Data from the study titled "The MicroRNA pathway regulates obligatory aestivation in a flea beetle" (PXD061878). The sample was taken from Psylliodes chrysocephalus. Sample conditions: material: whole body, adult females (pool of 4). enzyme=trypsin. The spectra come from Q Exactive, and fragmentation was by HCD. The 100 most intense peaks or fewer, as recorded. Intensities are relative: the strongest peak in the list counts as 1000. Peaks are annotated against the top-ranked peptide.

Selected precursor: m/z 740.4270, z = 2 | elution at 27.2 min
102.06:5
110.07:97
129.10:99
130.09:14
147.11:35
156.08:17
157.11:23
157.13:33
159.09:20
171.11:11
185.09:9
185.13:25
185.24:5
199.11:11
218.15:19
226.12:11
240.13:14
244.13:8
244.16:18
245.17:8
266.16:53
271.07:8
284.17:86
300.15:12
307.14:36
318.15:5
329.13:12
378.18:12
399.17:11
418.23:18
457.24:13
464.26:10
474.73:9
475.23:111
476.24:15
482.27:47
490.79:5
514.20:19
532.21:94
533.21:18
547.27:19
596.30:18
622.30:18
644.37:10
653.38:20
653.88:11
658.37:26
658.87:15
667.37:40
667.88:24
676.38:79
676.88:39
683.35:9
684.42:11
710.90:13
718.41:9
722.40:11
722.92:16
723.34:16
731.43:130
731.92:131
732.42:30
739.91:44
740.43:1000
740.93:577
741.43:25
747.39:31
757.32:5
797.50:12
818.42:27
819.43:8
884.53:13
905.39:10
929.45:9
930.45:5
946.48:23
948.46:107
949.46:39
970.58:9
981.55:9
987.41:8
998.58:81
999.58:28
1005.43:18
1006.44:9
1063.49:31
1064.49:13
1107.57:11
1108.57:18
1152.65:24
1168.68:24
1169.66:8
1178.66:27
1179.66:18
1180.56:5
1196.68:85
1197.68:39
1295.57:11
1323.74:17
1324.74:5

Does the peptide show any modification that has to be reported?
No, there is none to report.

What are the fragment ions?
147.11 y1 +K, 284.17 y2 +H, 482.27 y4 +PT, 683.35 y6 +SN, 1323.74 y12, 684.42 b6, 797.50 b7 +L, 884.53 b8 +S, 998.58 b9 +N, 1196.68 b11 +PT, 667.37 b12++ +H, 129.10 y1-H2O, 130.09 y1-NH3, 266.16 y2-H2O, 464.26 y4-H2O, 653.38 y12-H2O++, 981.55 b9-NH3, 490.79 b9-H2O++, 1178.66 b11-H2O, 658.37 b12-H2O++, 970.58 a9, 1168.68 a11, 731.43 prec-H2O++, 731.92 prec-NH3++, 110.07 imm. H, 653.88 y12-H2O++ isotope, 658.87 b12-H2O++ isotope, 667.88 b12++ isotope, 732.42 prec-NH3++ isotope, 999.58 b9 isotope, 1179.66 b11-H2O isotope, 1197.68 b11 isotope, 1324.74 y12 isotope

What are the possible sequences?
RPVIFALSNPTHK
Estimated confidence: confident, 99%

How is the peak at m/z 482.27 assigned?
The signal at m/z 482.27 is annotated y4: the last 4 residues (PTHK), charge 1+.

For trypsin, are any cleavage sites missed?
Missed cleavages: none.

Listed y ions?
y1, y2, y4, y6 and y12.

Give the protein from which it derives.
Malic enzyme (PSYICH_LOCUS2304, A0A9P0CJJ4), residues 472 to 484.